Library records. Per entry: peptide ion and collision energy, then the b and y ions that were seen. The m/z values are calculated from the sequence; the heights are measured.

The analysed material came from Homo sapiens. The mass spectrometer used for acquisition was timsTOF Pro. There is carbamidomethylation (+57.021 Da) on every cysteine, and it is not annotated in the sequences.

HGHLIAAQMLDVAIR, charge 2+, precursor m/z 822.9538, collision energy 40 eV
332.147 545 b3
445.231 470 b4
458.309 340 y4
558.315 718 b5
629.352 443 b6
700.389 437 b7
817.460 308 y7
828.448 794 b8
945.519 481 y8
1016.556 394 y9
1072.572 767 b10
1087.593 999 y10
1187.599 205 b11
1200.677 200 y11

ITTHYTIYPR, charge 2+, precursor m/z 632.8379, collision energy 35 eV
435.235 389 y3
548.319 359 y4
649.367 508 y5
717.357 209 b6
812.430 898 y6
949.489 999 y7
1050.537 664 y8

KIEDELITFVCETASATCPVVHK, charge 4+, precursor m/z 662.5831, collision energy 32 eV
242.186 410 b2
284.172 999 y2
308.153 624 b5(2+)
364.695 555 b6(2+)
371.229 185 b3
383.240 644 y3
486.256 425 b4
499.758 564 y9(2+)
535.277 724 y10(2+)
579.361 639 y5
615.298 934 b5
650.322 679 y12(2+)
728.383 559 b6
730.337 509 y13(2+)
739.366 475 b12(2+)
739.392 729 y6
779.871 355 y14(2+)
840.440 425 y7
841.467 504 b7
853.405 285 y15(2+)
903.929 624 y16(2+)
904.443 410 b16(2+)
911.477 435 y8
942.514 609 b8
960.471 589 y17(2+)
998.509 190 y9
1069.546 579 y10
1089.583 480 b9
1170.594 430 y11
1188.651 100 b10
1299.636 200 y12
1348.682 275 b11
1459.667 270 y13

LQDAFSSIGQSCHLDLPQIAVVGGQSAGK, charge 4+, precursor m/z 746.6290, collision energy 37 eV
275.171 384 y3
352.190 140 y8(2+)
357.177 370 b3
362.203 702 y4
493.785 440 y11(2+)
547.283 269 y6
604.305 999 y7
662.314 147 b6
703.373 503 y8
720.396 269 y15(2+)
749.346 143 b7
802.442 849 y9
830.375 548 b15(2+)
845.468 175 y17(2+)
862.430 168 b8
873.479 220 y10
886.917 304 b16(2+)
986.563 230 y11
999.473 342 b18(2+)
1205.113 203 y24(2+)
1211.674 77 y13

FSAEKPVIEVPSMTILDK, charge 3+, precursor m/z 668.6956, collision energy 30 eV
435.187 540 b4
452.744 999 y8(2+)
589.356 532 y5
660.335 672 b6
708.366 450 b13(2+)
759.404 475 b7
807.428 688 y7
885.490 958 y16(2+)
904.481 426 y8
1001.530 344 b9
1003.549 303 y9
1100.599 393 b10
1132.592 647 y10

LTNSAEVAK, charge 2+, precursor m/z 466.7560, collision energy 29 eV
317.218 652 y3
416.214 695 b4
446.261 999 y4
487.251 486 b5
517.298 369 y5
604.330 828 y6
718.373 961 y7
819.421 449 y8

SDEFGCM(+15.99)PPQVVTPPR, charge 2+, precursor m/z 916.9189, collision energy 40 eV
332.109 820 b3
369.224 544 y3
470.272 999 y4
569.341 537 y5
668.409 947 y6
696.229 559 b6
843.265 149 b7
990.573 879 y9
1037.370 350 b9
1137.609 634 y10
1363.566 649 b12
1464.613 358 b13

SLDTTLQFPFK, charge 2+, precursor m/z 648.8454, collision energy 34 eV
294.181 521 y2
316.150 490 b3
391.234 576 y3
417.198 362 b4
538.302 827 y4
666.361 405 y5
759.388 631 b7
779.445 552 y6
880.493 392 y7
906.457 294 b8
981.540 999 y8
1096.567 539 y9
1209.651 178 y10

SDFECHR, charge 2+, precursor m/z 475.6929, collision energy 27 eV
472.209 920 y3
479.177 559 b4
601.251 999 y4
639.208 440 b5
748.320 944 y5
776.267 464 b6
863.346 496 y6

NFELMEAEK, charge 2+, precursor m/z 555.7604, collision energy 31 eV
276.155 672 y2
347.193 655 y3
391.161 694 b3
476.235 564 y4
607.276 801 y5
720.360 999 y6
849.402 937 y7

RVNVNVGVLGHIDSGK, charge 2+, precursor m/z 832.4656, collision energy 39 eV
406.193 470 y4
519.277 999 y5
656.336 782 y6
713.358 478 y7
826.442 746 y8
838.489 507 b8
951.573 890 b9

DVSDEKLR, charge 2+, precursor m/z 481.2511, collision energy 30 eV
215.103 237 b2
288.203 136 y2
416.298 268 y3
545.341 152 y4
660.367 220 y5
747.400 999 y6

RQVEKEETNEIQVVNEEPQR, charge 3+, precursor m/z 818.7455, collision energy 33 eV
400.230 171 y3
436.217 214 y7(2+)
529.273 274 y4
557.778 250 b9(2+)
622.299 270 b10(2+)
641.373 218 b5
678.841 412 b11(2+)
742.871 234 b12(2+)
770.416 274 b6
772.358 761 y6
778.389 270 y13(2+)
792.405 343 b13(2+)
841.939 224 b14(2+)
842.910 73 y14(2+)
871.427 999 y7
899.458 181 b7
970.495 139 y8
971.479 155 y16(2+)
1000.506 125 b8
1098.554 247 y9
1114.549 293 b9
1356.675 158 b11

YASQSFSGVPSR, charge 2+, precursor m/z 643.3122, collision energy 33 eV
322.140 569 b3
359.204 460 y3
450.198 678 b4
458.272 371 y4
515.294 361 y5
602.326 480 y6
749.394 766 y7
828.352 311 b8
836.426 999 y8
927.421 282 b9
964.485 232 y9
1051.517 124 y10
1122.554 45 y11